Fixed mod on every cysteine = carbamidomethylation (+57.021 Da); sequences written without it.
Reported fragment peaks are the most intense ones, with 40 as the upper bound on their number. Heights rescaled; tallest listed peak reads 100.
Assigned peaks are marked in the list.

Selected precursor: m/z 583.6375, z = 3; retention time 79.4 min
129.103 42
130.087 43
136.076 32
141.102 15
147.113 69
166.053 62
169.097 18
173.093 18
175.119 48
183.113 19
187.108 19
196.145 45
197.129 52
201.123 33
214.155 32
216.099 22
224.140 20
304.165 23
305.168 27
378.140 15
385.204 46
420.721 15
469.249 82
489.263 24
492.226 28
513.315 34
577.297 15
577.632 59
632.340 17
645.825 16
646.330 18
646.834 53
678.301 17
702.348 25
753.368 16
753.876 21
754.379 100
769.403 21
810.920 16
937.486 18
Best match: not identified
Neutral mass: 1747.891 Da

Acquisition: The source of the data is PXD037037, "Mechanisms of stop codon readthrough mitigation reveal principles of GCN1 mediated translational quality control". Species in the dataset: Caenorhabditis elegans and Homo sapiens. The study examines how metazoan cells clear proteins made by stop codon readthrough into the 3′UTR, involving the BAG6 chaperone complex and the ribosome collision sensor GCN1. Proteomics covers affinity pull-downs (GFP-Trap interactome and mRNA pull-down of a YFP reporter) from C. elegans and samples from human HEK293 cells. Proteins were subjected to digestion with trypsin. Which instrument and fragmentation? Q Exactive HF and HCD.